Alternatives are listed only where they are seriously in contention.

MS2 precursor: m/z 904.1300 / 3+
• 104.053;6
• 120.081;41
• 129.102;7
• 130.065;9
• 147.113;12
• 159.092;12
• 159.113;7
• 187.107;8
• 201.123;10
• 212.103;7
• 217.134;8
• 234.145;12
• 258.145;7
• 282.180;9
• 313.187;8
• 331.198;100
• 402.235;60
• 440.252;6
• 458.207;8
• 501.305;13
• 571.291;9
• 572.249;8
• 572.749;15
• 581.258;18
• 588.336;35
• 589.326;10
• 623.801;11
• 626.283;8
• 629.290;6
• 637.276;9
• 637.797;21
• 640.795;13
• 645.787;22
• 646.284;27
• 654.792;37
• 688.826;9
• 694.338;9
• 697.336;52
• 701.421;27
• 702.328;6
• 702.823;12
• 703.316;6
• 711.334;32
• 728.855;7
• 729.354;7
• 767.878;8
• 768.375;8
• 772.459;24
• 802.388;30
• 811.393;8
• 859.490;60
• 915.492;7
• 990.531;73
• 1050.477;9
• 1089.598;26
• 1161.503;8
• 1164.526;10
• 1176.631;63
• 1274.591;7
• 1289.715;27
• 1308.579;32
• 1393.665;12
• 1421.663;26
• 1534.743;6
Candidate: FPNFRDSWNSGIISVMSALSVAPSK
Estimated confidence: very strong
Could also be: n/a
Mods: none
Calculated monoisotopic mass: 2709.3585 Da
Explained intensity: 78%
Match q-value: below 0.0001
From protein: MICOS complex subunit MIC13 (Micos13, Q8R404)
Organism: Mus musculus
Measured neutral mass: 2709.368 Da
Residues the ladder does not order: F1-W8
Identified fragments: y3 at 331.198; y10 at 990.531; y12 at 1176.631; y4 at 402.235; y9 at 859.490; F immonium at 120.081; b11²⁺ at 654.792; y6 at 588.336; b11 at 1308.579; b12²⁺ at 711.334; b14-H2O²⁺ at 802.388; b11-NH3²⁺ at 646.284; y13 at 1289.715; y7 at 701.421; b12 at 1421.663; y11 at 1089.598; y8 at 772.459; b11-H2O²⁺ at 645.787; y5 at 501.305; y1 at 147.113; y2 at 234.145; a12 at 1393.665; b12-NH3²⁺ at 702.823; W immonium at 159.092; b9 at 1164.526; int. IS at 201.123; b8 at 1050.477; int. SV at 187.107; b14²⁺ at 811.393; b10²⁺ at 626.283; b13²⁺+i at 768.375; y3-H2O at 313.187; a2 at 217.134; b13²⁺ at 767.878; int. PN at 212.103; int. SV-CO at 159.113; y1-H2O at 129.102; int. SGI at 258.145; M immonium at 104.053; b12-H2O²⁺ at 702.328; b13 at 1534.743

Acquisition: This sample is of Mus musculus origin. The sample: strain: C57BL/10J; extract: SDS lysate, MED FASP LysC and trypsin digest. The proteins were cleaved with trypsin. The mass spectrometer used was Q Exactive HF, with HCD as the fragmentation method.